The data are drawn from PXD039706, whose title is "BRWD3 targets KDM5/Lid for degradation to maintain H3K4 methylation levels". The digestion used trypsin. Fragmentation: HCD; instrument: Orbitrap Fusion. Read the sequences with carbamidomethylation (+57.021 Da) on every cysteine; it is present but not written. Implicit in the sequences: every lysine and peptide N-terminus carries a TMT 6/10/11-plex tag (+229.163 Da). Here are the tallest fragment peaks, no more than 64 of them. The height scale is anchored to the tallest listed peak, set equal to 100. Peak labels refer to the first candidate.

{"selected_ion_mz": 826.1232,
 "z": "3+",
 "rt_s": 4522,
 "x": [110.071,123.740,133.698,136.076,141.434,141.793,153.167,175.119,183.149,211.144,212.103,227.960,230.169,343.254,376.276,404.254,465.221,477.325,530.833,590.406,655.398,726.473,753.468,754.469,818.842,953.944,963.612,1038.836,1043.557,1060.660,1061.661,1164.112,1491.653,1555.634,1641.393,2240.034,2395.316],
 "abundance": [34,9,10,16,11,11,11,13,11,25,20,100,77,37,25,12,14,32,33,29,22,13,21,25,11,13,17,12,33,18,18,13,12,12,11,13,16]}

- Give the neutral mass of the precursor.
  2475.348 Da, the result of (m/z minus 1.00728) times 3.

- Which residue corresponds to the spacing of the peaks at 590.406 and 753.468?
  Gap of 163.062 observed, consistent with residue mass 163.063 for tyrosine (Y).

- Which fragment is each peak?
  - y1, 376.276
- y2, 477.325
- y3, 590.406
- y4, 753.468
- y6, 963.612
- y7, 1060.660
- y7++, 530.833
- b1, 343.254
- b4, 655.398
- b5, 754.469
- b8, 1043.557
- a5, 726.473
- imm Y, 136.076
- intact tag, 230.169
- y7 isotope, 1061.661

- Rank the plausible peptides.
  1. LPNTVSSDMAGNPPLYITK (prob. 0.99)

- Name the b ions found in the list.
  b1, b4, b5 and b8.

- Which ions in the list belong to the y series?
  y1, y2, y3, y4, y6 and y7.

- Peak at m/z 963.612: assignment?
  The signal at m/z 963.612 corresponds to y6, namely the last 6 residues (PLYITK), charge 1+.

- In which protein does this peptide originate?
  Fasciclin-1 (Fas1, P10674), residues 89 to 107.